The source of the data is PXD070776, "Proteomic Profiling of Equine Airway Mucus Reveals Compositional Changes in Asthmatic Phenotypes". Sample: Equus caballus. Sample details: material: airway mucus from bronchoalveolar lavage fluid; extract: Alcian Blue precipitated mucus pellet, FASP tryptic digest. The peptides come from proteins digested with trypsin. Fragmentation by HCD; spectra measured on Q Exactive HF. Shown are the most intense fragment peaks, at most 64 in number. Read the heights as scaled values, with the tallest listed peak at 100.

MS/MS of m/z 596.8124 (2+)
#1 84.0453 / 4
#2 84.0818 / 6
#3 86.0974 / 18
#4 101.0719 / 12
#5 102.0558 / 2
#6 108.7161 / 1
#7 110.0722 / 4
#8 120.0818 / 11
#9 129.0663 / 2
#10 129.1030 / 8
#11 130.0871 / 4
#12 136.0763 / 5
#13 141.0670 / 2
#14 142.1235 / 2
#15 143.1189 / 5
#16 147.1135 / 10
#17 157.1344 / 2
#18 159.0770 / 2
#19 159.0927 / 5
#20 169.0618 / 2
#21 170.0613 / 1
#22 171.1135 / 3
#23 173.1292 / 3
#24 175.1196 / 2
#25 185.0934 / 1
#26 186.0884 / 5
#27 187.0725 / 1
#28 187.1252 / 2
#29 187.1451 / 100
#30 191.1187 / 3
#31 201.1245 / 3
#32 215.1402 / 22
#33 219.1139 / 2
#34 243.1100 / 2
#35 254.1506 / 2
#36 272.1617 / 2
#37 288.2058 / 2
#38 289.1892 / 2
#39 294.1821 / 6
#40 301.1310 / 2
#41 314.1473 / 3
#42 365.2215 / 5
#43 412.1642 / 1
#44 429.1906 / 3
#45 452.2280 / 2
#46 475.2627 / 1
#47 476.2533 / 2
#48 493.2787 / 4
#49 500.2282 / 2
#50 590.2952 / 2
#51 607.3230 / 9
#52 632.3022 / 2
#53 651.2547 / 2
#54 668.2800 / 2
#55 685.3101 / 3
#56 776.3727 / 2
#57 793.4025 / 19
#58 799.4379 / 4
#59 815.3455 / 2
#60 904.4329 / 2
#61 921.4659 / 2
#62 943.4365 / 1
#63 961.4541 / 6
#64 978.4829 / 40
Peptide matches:
1. TLGQWNQAFK: 0.99
Precursor error: +5.5 ppm
Explained intensity: 85%
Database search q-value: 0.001
Protein: Polymeric immunoglobulin receptor (PIGR, A0A9L0T780)
Residues: 386-395
Protein's organism: Equus caballus
Precursor neutral mass: 1191.610 Da
Order taken from the database: T1-L2
Assignments:
147.11,y1
294.18,y2
365.22,y3
493.28,y4
607.32,y5
793.40,y6
921.47,y7
978.48,y8
215.14,b2
272.16,b3
129.10,y1-H2O
130.09,y1-NH3
476.25,y4-NH3
590.30,y5-NH3
776.37,y6-NH3
904.43,y7-NH3
961.45,y8-NH3
254.15,b3-H2O
187.15,a2
143.12,int(LG-CO)
171.11,int(LG)
186.09,int(GQ)
191.12,int(AF-CO)
219.11,int(AF)
243.11,int(NQ)
301.13,int(WN)
314.15,int(NQA)
429.19,int(QWN)
500.23,int(WNQA)
84.05,Imm-Q-NH3
84.08,Imm-K-NH3
86.10,Imm-L/I
101.07,Imm-Q
120.08,Imm-F
159.09,Imm-W